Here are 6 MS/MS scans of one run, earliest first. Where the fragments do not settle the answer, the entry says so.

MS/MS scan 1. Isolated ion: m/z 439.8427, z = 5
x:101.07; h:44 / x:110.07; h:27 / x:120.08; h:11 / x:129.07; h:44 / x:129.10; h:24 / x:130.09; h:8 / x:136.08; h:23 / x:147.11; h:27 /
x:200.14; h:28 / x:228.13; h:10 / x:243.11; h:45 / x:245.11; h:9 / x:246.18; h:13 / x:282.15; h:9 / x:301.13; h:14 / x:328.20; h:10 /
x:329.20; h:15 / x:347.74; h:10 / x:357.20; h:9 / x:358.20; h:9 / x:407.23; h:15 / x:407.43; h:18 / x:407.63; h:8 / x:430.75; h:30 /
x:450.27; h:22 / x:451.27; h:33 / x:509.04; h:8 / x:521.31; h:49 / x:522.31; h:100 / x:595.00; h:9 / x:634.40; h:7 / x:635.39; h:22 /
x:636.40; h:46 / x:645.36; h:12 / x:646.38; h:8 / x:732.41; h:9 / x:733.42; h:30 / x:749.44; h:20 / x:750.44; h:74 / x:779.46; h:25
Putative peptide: YHLLEHIGTKPNVFYHVK
Reliability: tentative, 60%
Alternative assignments: none
Labelled peaks:
x:101.07; h:44; ion:none / x:110.07; h:27; ion:imm. H / x:120.08; h:11; ion:imm. F / x:129.07; h:44; ion:none / x:129.10; h:24; ion:y1-H2O / x:130.09; h:8; ion:y1-NH3 / x:136.08; h:23; ion:imm. Y / x:147.11; h:27; ion:y1 /
x:200.14; h:28; ion:none / x:228.13; h:10; ion:none / x:243.11; h:45; ion:none / x:245.11; h:9; ion:none / x:246.18; h:13; ion:y2 / x:282.15; h:9; ion:none / x:301.13; h:14; ion:b2 / x:328.20; h:10; ion:none /
x:329.20; h:15; ion:none / x:347.74; h:10; ion:none / x:357.20; h:9; ion:y15^5 / x:358.20; h:9; ion:none / x:407.23; h:15; ion:y17^5 / x:407.43; h:18; ion:y17^5 13C / x:407.63; h:8; ion:y17^5 13C2 / x:430.75; h:30; ion:none /
x:450.27; h:22; ion:none / x:451.27; h:33; ion:none / x:509.04; h:8; ion:none / x:521.31; h:49; ion:none / x:522.31; h:100; ion:none / x:595.00; h:9; ion:none / x:634.40; h:7; ion:none / x:635.39; h:22; ion:none /
x:636.40; h:46; ion:none / x:645.36; h:12; ion:b11++ / x:646.38; h:8; ion:none / x:732.41; h:9; ion:none / x:733.42; h:30; ion:none / x:749.44; h:20; ion:none / x:750.44; h:74; ion:none / x:779.46; h:25; ion:none

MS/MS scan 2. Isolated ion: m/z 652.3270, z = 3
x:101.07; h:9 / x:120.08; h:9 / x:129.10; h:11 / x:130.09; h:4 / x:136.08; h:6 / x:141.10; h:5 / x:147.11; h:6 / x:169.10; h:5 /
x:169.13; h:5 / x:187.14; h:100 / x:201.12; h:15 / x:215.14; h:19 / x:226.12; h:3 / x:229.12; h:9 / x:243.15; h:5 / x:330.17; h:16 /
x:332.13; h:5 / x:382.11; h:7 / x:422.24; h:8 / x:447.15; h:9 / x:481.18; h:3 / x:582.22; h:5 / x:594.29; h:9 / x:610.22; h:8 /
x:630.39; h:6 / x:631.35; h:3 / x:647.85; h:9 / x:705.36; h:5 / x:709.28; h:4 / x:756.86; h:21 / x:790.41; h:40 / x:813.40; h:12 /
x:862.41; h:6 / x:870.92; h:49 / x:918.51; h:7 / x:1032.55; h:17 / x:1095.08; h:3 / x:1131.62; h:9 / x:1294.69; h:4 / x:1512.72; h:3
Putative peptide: TLDICDYVNKPVGDFQK
Reliability: fairly confident, 90%
Alternative assignments: none
Protein: Chromosome partitioning protein ParA (Celly_2706, F0RAG0)
Labelled peaks:
x:101.07; h:9; ion:imm. Q / x:120.08; h:9; ion:imm. F / x:129.10; h:11; ion:y1-H2O / x:130.09; h:4; ion:y1-NH3 / x:136.08; h:6; ion:imm. Y / x:141.10; h:5; ion:none / x:147.11; h:6; ion:y1 / x:169.10; h:5; ion:none /
x:169.13; h:5; ion:none / x:187.14; h:100; ion:a2 / x:201.12; h:15; ion:int(LD-CO) / x:215.14; h:19; ion:b2 / x:226.12; h:3; ion:none / x:229.12; h:9; ion:int(LD) / x:243.15; h:5; ion:int(NK) / x:330.17; h:16; ion:b3 /
x:332.13; h:5; ion:int(DIC) / x:382.11; h:7; ion:int(CDY) / x:422.24; h:8; ion:y3 / x:447.15; h:9; ion:int(DICD) / x:481.18; h:3; ion:int(CDYV) / x:582.22; h:5; ion:none / x:594.29; h:9; ion:y5 / x:610.22; h:8; ion:none /
x:630.39; h:6; ion:none / x:631.35; h:3; ion:none / x:647.85; h:9; ion:y11++ / x:705.36; h:5; ion:y12++ / x:709.28; h:4; ion:none / x:756.86; h:21; ion:y13++ / x:790.41; h:40; ion:y7 / x:813.40; h:12; ion:y14++ /
x:862.41; h:6; ion:y15-NH3++ / x:870.92; h:49; ion:y15++ / x:918.51; h:7; ion:y8 / x:1032.55; h:17; ion:y9 / x:1095.08; h:3; ion:none / x:1131.62; h:9; ion:y10 / x:1294.69; h:4; ion:y11 / x:1512.72; h:3; ion:y13

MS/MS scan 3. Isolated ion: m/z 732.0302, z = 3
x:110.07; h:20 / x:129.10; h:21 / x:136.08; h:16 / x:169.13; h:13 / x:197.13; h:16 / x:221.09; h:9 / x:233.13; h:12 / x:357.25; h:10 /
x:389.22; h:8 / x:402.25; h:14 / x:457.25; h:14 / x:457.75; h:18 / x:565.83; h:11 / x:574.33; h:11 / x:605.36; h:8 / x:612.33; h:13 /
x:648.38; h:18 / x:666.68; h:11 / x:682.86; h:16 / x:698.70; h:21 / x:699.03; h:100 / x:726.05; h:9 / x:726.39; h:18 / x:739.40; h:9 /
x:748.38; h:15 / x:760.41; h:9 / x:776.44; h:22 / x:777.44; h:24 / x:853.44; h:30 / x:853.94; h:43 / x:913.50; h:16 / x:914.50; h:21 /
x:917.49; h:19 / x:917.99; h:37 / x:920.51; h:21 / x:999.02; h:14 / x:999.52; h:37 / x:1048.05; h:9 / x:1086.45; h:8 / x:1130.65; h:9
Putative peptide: LIVRSEQ[+0.9840]MLDEMC[+71.0371]ATLGGR
Reliability: tentative, 45%
Alternative assignments: LIVRSEQMLDEMC[+71.0371]ATLGGR with an M+1 precursor - doubtful, 15%
The extra dalton could be deamidation or an isotope peak.
Labelled peaks (top candidate):
x:110.07; h:20; ion:none / x:129.10; h:21; ion:none / x:136.08; h:16; ion:none / x:169.13; h:13; ion:none / x:197.13; h:16; ion:none / x:221.09; h:9; ion:none / x:233.13; h:12; ion:none / x:357.25; h:10; ion:none /
x:389.22; h:8; ion:none / x:402.25; h:14; ion:y4 / x:457.25; h:14; ion:none / x:457.75; h:18; ion:none / x:565.83; h:11; ion:none / x:574.33; h:11; ion:y6 / x:605.36; h:8; ion:none / x:612.33; h:13; ion:none /
x:648.38; h:18; ion:none / x:666.68; h:11; ion:none / x:682.86; h:16; ion:none / x:698.70; h:21; ion:none / x:699.03; h:100; ion:none / x:726.05; h:9; ion:none / x:726.39; h:18; ion:none / x:739.40; h:9; ion:none /
x:748.38; h:15; ion:y7 / x:760.41; h:9; ion:none / x:776.44; h:22; ion:none / x:777.44; h:24; ion:none / x:853.44; h:30; ion:none / x:853.94; h:43; ion:none / x:913.50; h:16; ion:none / x:914.50; h:21; ion:none /
x:917.49; h:19; ion:none / x:917.99; h:37; ion:none / x:920.51; h:21; ion:none / x:999.02; h:14; ion:none / x:999.52; h:37; ion:none / x:1048.05; h:9; ion:none / x:1086.45; h:8; ion:none / x:1130.65; h:9; ion:none

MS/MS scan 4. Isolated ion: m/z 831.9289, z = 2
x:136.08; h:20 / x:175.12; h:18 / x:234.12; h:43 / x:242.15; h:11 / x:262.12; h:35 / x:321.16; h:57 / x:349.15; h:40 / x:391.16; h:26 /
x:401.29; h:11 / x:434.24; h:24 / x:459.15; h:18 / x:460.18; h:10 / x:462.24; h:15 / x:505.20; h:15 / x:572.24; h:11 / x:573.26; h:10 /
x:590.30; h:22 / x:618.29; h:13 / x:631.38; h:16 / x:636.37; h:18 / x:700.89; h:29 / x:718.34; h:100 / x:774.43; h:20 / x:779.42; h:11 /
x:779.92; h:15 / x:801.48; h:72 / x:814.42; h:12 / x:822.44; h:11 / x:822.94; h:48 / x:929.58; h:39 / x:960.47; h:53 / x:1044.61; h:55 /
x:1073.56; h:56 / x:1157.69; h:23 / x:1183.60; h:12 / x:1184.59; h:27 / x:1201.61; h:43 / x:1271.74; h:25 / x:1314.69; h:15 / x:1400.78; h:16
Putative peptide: AGGYIQIEIPECEIK
Reliability: fairly confident, 90%
Alternative assignments: none
Protein: Na(+)-translocating NADH-quinone reductase subunit F (nqrF, F0RB60)
Labelled peaks:
x:136.08; h:20; ion:imm. Y / x:175.12; h:18; ion:none / x:234.12; h:43; ion:none / x:242.15; h:11; ion:none / x:262.12; h:35; ion:none / x:321.16; h:57; ion:a4 / x:349.15; h:40; ion:b4 / x:391.16; h:26; ion:none /
x:401.29; h:11; ion:none / x:434.24; h:24; ion:a5 / x:459.15; h:18; ion:int(PECE) / x:460.18; h:10; ion:none / x:462.24; h:15; ion:b5 / x:505.20; h:15; ion:none / x:572.24; h:11; ion:int(PECEI) / x:573.26; h:10; ion:b6-NH3 /
x:590.30; h:22; ion:b6 / x:618.29; h:13; ion:none / x:631.38; h:16; ion:none / x:636.37; h:18; ion:none / x:700.89; h:29; ion:none / x:718.34; h:100; ion:y6 / x:774.43; h:20; ion:none / x:779.42; h:11; ion:none /
x:779.92; h:15; ion:none / x:801.48; h:72; ion:none / x:814.42; h:12; ion:b8-H2O / x:822.44; h:11; ion:none / x:822.94; h:48; ion:none / x:929.58; h:39; ion:none / x:960.47; h:53; ion:y8 / x:1044.61; h:55; ion:none /
x:1073.56; h:56; ion:y9 / x:1157.69; h:23; ion:none / x:1183.60; h:12; ion:y10-H2O / x:1184.59; h:27; ion:y10-NH3 / x:1201.61; h:43; ion:y10 / x:1271.74; h:25; ion:none / x:1314.69; h:15; ion:y11 / x:1400.78; h:16; ion:none

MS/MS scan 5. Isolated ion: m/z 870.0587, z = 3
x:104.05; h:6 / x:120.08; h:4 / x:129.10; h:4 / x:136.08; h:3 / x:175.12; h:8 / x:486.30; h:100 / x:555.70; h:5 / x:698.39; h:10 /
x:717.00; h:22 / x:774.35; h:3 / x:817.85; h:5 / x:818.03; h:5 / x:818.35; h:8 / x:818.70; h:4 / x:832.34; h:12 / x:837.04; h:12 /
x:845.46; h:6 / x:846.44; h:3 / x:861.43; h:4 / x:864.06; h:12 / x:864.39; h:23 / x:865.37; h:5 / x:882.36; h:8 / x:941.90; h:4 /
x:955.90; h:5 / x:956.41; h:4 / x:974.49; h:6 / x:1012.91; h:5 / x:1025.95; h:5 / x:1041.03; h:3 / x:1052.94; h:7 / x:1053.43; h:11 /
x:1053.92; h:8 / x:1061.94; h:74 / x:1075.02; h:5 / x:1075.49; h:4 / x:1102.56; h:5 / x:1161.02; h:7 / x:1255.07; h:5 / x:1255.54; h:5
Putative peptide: VGMGDGQQANNPWLQEFPDPITR + a calcium ion in place of two protons (+37.947 Da) (site open)
Reliability: tentative, 40%
Alternative assignments: none
Labelled peaks:
x:104.05; h:6; ion:imm. M / x:120.08; h:4; ion:imm. F / x:129.10; h:4; ion:a2 / x:136.08; h:3; ion:none / x:175.12; h:8; ion:y1 / x:486.30; h:100; ion:y4 / x:555.70; h:5; ion:none / x:698.39; h:10; ion:y6 /
x:717.00; h:22; ion:none / x:774.35; h:3; ion:y20+++ / x:817.85; h:5; ion:none / x:818.03; h:5; ion:y21+++ / x:818.35; h:8; ion:none / x:818.70; h:4; ion:none / x:832.34; h:12; ion:none / x:837.04; h:12; ion:y22+++ /
x:845.46; h:6; ion:y7 / x:846.44; h:3; ion:none / x:861.43; h:4; ion:none / x:864.06; h:12; ion:precursor-H2O+++ / x:864.39; h:23; ion:precursor-NH3+++ / x:865.37; h:5; ion:none / x:882.36; h:8; ion:none / x:941.90; h:4; ion:none /
x:955.90; h:5; ion:none / x:956.41; h:4; ion:none / x:974.49; h:6; ion:y8 / x:1012.91; h:5; ion:none / x:1025.95; h:5; ion:none / x:1041.03; h:3; ion:none / x:1052.94; h:7; ion:none / x:1053.43; h:11; ion:none /
x:1053.92; h:8; ion:none / x:1061.94; h:74; ion:none / x:1075.02; h:5; ion:none / x:1075.49; h:4; ion:none / x:1102.56; h:5; ion:y9 / x:1161.02; h:7; ion:y20++ / x:1255.07; h:5; ion:y22++ / x:1255.54; h:5; ion:none

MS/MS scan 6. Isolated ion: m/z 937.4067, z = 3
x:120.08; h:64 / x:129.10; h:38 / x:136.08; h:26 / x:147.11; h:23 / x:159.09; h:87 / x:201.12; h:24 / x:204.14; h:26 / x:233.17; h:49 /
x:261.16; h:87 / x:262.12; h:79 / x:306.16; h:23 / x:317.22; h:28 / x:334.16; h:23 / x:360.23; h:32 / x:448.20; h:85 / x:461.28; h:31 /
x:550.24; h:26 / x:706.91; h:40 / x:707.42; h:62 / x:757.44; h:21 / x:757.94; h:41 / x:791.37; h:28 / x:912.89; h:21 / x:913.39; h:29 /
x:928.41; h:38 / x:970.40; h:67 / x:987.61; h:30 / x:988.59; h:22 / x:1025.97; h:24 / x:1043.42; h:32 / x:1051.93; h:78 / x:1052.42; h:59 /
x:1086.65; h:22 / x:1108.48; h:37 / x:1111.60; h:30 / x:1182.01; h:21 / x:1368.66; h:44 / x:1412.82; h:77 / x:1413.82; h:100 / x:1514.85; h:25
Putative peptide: FNWFLYN(+0.98)NNDEFNYHMNNDLGK
Reliability: tentative, 55%
Alternative assignments: FNWFLYNNNDEFN(+0.98)YHMNNDLGK - doubtful, 15%; FNWFLYNN(+0.98)NDEFNYHMNNDLGK - doubtful, 15%; FNWFLYNNN(+0.98)DEFNYHMNNDLGK - doubtful, 15%
Too few site-determining ions to place the modification firmly.
Protein: 4Fe-4S ferredoxin iron-sulfur binding domain-containing protein (Celly_1857, F0RCI3)
Labelled peaks (top candidate):
x:120.08; h:64; ion:imm. F / x:129.10; h:38; ion:y1-H2O / x:136.08; h:26; ion:imm. Y / x:147.11; h:23; ion:y1 / x:159.09; h:87; ion:imm. W / x:201.12; h:24; ion:none / x:204.14; h:26; ion:y2 / x:233.17; h:49; ion:int(FL-CO) /
x:261.16; h:87; ion:int(FL) / x:262.12; h:79; ion:b2 / x:306.16; h:23; ion:int(WF-CO) / x:317.22; h:28; ion:y3 / x:334.16; h:23; ion:int(WF) / x:360.23; h:32; ion:none / x:448.20; h:85; ion:b3 / x:461.28; h:31; ion:none /
x:550.24; h:26; ion:none / x:706.91; h:40; ion:none / x:707.42; h:62; ion:none / x:757.44; h:21; ion:none / x:757.94; h:41; ion:none / x:791.37; h:28; ion:y7 / x:912.89; h:21; ion:y15++ / x:913.39; h:29; ion:y15++ 13C /
x:928.41; h:38; ion:none / x:970.40; h:67; ion:y16++ / x:987.61; h:30; ion:none / x:988.59; h:22; ion:none / x:1025.97; h:24; ion:none / x:1043.42; h:32; ion:y17-NH3++ / x:1051.93; h:78; ion:y17++ / x:1052.42; h:59; ion:none /
x:1086.65; h:22; ion:none / x:1108.48; h:37; ion:y18++ / x:1111.60; h:30; ion:none / x:1182.01; h:21; ion:y19++ / x:1368.66; h:44; ion:none / x:1412.82; h:77; ion:none / x:1413.82; h:100; ion:none / x:1514.85; h:25; ion:none

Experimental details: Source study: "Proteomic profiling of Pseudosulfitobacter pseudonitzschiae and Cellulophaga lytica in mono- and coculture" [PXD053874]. The study covers Cellulophaga lytica and Pseudosulfitobacter pseudonitzschiae. The sample: material: cells from agar colonies; medium: RMAR agar (1.2% agar). The proteins had been digested by trypsin. Fragmentation by HCD; spectra measured on Orbitrap Exploris 480.